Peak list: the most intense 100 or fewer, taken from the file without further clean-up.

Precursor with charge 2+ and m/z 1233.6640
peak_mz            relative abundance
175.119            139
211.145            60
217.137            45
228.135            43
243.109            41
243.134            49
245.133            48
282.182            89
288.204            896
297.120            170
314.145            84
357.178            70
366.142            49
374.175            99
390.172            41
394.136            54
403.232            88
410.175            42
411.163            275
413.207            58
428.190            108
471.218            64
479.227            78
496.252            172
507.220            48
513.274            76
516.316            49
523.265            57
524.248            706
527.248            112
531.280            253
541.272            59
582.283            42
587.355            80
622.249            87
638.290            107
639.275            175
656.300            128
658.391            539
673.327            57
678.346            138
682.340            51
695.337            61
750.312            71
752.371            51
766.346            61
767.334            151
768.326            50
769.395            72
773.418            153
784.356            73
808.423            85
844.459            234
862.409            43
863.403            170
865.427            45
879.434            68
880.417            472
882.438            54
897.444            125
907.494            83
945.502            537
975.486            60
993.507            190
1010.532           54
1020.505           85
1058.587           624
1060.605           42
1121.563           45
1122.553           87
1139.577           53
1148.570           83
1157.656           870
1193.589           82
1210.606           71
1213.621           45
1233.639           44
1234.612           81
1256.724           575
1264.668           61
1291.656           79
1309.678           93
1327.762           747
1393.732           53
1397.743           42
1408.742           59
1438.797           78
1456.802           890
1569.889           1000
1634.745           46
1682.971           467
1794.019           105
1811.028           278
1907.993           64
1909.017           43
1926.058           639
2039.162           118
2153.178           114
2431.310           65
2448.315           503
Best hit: QGQNIDQLLEAVVLTADAALDLR [99%]
Modifications: none | Error: +0.4 ppm | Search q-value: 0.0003 | Order taken from the database: Q1-Q3
Peak annotations:
  175.12 y1+
  228.14 internal NI
  243.11 internal QN
  243.13 internal LE
  288.20 y2+
  297.12 b3-NH3+
  314.15 b3+
  357.18 internal IDQ
  403.23 y3+
  410.18 b4-H2O+
  411.16 b4-NH3+
  428.19 b4+
  471.22 internal QNID
  516.32 y4+
  523.27 b5-H2O+
  524.25 b5-NH3+
  541.27 b5+
  587.36 y5+
  638.29 b6-H2O+
  639.28 b6-NH3+
  656.30 b6+
  658.39 y6+
  766.35 b7-H2O+
  767.33 b7-NH3+
  773.42 y7+
  784.36 b7+
  844.46 y8+
  879.43 b8-H2O+
  880.42 b8-NH3+
  897.44 b8+
  945.50 y9+
  993.51 b9-NH3+
  1010.53 b9+
  1058.59 y10+
  1121.56 b10-H2O+
  1122.55 b10-NH3+
  1139.58 b10+
  1157.66 y11+
  1193.59 b11-NH3+
  1210.61 b11+
  1256.72 y12+
  1291.66 b12-H2O+
  1309.68 b12+
  1327.76 y13+
  1408.74 b13+
  1438.80 y14-H2O+
  1456.80 y14+
  1569.89 y15+
  1682.97 y16+
  1794.02 y17-NH3+
  1811.03 y17+
  1926.06 y18+
  2153.18 y20+

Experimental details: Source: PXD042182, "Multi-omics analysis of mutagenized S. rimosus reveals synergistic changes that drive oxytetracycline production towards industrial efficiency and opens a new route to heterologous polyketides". Sample origin: Streptomyces rimosus subsp. rimosus. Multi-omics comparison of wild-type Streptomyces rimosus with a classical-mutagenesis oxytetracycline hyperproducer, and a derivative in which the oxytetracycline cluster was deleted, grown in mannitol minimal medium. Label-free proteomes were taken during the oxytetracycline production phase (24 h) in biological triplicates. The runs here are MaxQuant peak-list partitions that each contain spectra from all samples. Recorded for this sample: material: cells. Digestion enzyme: trypsin. Measurements were performed with Q Exactive HF as the instrument. Peaks come from MaxQuant's processed lists, in which most multiply charged fragments are given as 1+.